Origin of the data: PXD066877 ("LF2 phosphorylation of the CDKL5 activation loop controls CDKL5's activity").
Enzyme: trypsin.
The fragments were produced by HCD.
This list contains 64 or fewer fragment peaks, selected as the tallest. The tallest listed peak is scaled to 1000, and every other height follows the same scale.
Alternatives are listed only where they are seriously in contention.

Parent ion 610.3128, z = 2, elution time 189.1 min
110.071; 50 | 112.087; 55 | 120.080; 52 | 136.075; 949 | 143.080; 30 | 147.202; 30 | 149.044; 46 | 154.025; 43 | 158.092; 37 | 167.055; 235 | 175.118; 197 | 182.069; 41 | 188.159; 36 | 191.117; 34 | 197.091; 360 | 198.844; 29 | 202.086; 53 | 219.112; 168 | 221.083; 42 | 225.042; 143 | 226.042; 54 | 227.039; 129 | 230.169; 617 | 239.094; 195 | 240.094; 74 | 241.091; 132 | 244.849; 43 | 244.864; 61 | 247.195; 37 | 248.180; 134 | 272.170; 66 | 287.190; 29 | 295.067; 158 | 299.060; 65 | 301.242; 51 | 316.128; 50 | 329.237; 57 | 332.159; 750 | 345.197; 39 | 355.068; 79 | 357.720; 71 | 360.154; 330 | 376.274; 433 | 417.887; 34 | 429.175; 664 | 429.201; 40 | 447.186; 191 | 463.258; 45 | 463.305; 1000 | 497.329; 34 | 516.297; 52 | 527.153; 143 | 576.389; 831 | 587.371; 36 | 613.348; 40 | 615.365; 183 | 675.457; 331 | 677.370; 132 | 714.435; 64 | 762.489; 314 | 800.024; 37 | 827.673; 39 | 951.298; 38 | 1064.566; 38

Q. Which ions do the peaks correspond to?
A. y2+ = 463.305; Y immonium = 136.075; y3+ = 576.389; intact tag = 230.169; y1+ = 376.274; b2-H3PO4+ = 197.091; y4+ = 675.457; b3-H3PO4+ = 360.154; y5+ = 762.489; b4-H3PO4+ = 447.186; b2+ = 295.067; b4-H2O+ = 527.153

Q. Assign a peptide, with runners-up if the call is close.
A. (+42.01)-AT(+79.97)YSVISK(+229.16), 99%

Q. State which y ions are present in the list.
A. y1, y2, y3, y4 and y5.

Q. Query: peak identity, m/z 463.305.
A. m/z 463.305 is assigned as y2+, that is, the last 2 residues (SK), charge 1+.

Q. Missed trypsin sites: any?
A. No, none.

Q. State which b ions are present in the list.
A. b2.